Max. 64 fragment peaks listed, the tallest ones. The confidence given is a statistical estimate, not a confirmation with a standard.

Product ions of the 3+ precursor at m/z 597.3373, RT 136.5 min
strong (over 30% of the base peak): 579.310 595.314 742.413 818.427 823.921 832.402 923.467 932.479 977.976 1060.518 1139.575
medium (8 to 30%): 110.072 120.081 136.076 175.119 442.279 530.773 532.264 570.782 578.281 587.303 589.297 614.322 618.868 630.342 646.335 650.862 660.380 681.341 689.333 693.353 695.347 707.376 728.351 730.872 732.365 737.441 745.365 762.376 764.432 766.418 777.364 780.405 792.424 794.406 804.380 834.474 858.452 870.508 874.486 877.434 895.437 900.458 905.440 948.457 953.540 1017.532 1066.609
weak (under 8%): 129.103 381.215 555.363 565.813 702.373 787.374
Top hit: VYNIAVIM[+15.9949]KPEEVLR
Match confidence: confident
Mass error: +5.2 ppm; Cleavages seen: 8 of 14; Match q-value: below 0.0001; Protein: Uncharacterized protein (BN1205_008770, B9PVQ3); Protein positions: 88-102; Organism: Toxoplasma gondii; Measured neutral mass: 1788.990 Da
Assigned peaks: 742.413 -> y6 | 660.380 -> b6 | 1017.532 -> y8 | 650.862 -> y11(2+) | 693.353 -> b12-H2O(2+) | 953.540 -> y8-CH4SO | 870.508 -> y7 | 136.076 -> imm Y | 175.119 -> y1 | 764.432 -> y13(2+) | 618.868 -> y11-CH4SO(2+) | 702.373 -> b12(2+) | 565.813 -> y9(2+)

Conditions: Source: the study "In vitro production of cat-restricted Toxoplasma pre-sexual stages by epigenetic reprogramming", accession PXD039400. The study's record names Homo sapiens and Toxoplasma gondii RH. Recorded for this sample: strain: RH AP2XII-1 mAID / AP2XI-2 mAID; material: infected human foreskin fibroblast cells; genotype: AP2XII-1 and AP2XI-2 conditional double knockdown (auxin-inducible degron); treatment: indole-3-acetic acid (AP2 depletion); time: 48 h; medium: DMEM with 10% fetal bovine serum. Digested with trypsin. The mass spectrometer used for acquisition was Q Exactive HF.